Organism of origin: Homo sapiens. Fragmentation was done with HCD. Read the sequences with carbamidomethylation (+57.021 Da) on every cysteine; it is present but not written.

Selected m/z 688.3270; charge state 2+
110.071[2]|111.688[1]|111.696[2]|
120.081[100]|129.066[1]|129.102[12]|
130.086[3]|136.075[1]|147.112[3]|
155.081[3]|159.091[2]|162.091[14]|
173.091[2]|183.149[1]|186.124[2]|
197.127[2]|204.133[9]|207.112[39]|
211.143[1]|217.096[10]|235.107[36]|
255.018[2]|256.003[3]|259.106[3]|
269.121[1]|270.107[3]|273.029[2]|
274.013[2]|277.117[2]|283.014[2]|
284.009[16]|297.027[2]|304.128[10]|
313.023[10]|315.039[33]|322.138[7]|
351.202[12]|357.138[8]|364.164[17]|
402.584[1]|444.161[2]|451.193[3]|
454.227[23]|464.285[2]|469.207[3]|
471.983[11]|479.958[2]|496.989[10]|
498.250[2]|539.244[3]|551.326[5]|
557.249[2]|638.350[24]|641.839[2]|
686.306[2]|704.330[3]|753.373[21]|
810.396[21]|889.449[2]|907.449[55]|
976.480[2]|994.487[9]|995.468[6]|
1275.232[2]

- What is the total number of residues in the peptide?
  Residues: 13.

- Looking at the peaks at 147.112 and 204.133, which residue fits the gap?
  The gap comes to 57.021. The residue that fits is glycine (G), residue mass 57.021.

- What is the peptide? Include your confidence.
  {"FSFSPGN[+0.9840]SSLFGK": 0.99}

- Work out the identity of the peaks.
  147.112 [y1] | 204.133 [y2] | 351.202 [y3] | 464.285 [y4] | 638.350 [y6] | 753.373 [y7] | 810.396 [y8] | 907.449 [y9] | 454.227 [y9++] | 994.487 [y10] | 235.107 [b2] | 469.207 [b4] | 129.102 [y1-H2O] | 130.086 [y1-NH3] | 186.124 [y2-H2O] | 976.480 [y10-H2O] | 217.096 [b2-H2O] | 364.164 [b3-H2O] | 451.193 [b4-H2O] | 207.112 [a2] | 155.081 [internal PG] | 270.107 [internal PGN[+0.9840]] | 304.128 [internal SFS-H2O] | 322.138 [internal SFS] | 357.138 [internal SPGN[+0.9840]] | 120.081 [immonium F]